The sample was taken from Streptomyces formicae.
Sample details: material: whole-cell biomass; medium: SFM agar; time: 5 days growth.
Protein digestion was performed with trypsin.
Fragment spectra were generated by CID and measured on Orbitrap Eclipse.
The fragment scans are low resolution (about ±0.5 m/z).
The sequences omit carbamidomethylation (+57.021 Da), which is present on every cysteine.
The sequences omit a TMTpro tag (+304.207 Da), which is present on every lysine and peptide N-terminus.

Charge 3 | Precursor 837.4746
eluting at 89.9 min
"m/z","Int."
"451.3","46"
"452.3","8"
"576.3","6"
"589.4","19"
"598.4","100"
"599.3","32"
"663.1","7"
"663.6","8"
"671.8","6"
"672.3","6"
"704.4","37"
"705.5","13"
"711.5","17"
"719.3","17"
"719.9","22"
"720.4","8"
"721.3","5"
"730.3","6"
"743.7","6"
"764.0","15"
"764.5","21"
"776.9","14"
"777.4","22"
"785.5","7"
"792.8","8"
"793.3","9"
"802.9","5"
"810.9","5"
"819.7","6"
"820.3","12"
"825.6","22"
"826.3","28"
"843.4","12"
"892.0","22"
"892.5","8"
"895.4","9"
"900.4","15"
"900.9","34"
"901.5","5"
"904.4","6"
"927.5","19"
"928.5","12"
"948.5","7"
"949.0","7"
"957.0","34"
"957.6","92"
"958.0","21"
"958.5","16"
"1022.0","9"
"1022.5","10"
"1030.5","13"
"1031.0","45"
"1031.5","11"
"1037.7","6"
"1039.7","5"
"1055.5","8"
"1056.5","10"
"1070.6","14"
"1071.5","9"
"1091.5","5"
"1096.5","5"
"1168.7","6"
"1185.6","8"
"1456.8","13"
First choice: QGVDPGVLNGTLQTDIFK
Estimated confidence: confident, 99%
Modifications: only the fixed ones
Elemental formula: C100[13C]14H186N24[15N]4O34
Theoretical neutral mass: 2509.4037 Da
Precursor mass error: -0.7 ppm
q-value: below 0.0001
Protein's organism: Streptomyces formicae
Measured neutral mass: 2509.402 Da
Stretches of unproven order: G2-V3, P5-V7, N9-T11
Interpreted peaks: y1+ 451.3, y1+ isotope 452.3, b3+ 589.4, y2+ 598.4, y2+ isotope 599.3, b11-H2O++ 663.1, b11++ 671.8, b4+ 704.4, b4+ isotope 705.5, y3+ 711.5, b12-H2O++ 719.3, y11++ 777.4, b13++ 792.8, b14++ 843.4, b15++ 900.9, y5+ 927.5, y5+ isotope 928.5, b16++ 957.0, b7+ 957.6, b17++ 1031.0, y17++ 1039.7, y6+ 1055.5, b8+ 1070.6, b8+ isotope 1071.5, y7+ 1168.7